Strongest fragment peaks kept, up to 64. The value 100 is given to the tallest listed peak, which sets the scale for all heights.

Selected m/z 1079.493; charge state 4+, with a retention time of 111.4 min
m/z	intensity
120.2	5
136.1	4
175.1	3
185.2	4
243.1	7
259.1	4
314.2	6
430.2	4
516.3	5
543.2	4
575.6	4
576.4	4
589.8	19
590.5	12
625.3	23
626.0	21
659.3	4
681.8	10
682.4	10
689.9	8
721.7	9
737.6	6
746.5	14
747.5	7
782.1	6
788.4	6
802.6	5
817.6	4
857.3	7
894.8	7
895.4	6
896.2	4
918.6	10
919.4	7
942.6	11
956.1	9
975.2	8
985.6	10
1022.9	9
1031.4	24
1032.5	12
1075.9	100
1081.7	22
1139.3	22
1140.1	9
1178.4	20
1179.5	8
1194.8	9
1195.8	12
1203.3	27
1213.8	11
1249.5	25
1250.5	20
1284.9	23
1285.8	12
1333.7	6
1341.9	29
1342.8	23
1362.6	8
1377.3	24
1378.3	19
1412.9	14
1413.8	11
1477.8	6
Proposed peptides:
1. [-17.0265]-QMREMEENFALEAANYQDTIGRLQDEIQNMKEEMAR - 0.99
Mods: cyclisation to pyroglutamate on the N-terminus
Elemental formula: C179H284N52O64S4
Explained intensity: 53%
Protein match: Vimentin (Vim, P20152)
Organism: Mus musculus
Explained peaks:
imm F: 120.2
imm Y: 136.1
y1: 175.1
b2: 243.1
b8++: 516.3
b9++: 589.8
b10++ or y10++: 625.3
b5: 659.3
b11++: 681.8
y11++: 689.9
y18+++: 721.7
b12++: 746.5
b13++: 782.1
b6: 788.4
b14++: 817.6
y22+++: 894.8
y23+++: 918.6
b16++: 956.1
y26+++ or b26+++: 1022.9
b8: 1031.4
b8 iso1: 1032.5
y18++: 1081.7
y19++: 1139.3
b9: 1178.4
b9 iso1: 1179.5
y20++: 1203.3
y10 or b10: 1249.5
y21++: 1284.9
y22++: 1341.9
b11: 1362.6
y23++: 1377.3
y24++: 1412.9

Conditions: Source organism: Mus musculus. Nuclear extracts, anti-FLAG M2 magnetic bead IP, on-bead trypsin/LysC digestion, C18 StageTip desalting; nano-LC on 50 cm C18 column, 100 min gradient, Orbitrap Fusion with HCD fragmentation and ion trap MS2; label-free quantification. The sample: strain: TX1072 female embryonic stem cell line or derived clone; material: embryonic stem cell nuclear extract; extract: anti-FLAG immunoprecipitation, on-bead digest. Proteins were subjected to digestion with trypsin. Tandem mass spectra were obtained on Orbitrap Fusion by means of HCD fragmentation. MS2 resolution: low (0.5 m/z tolerance).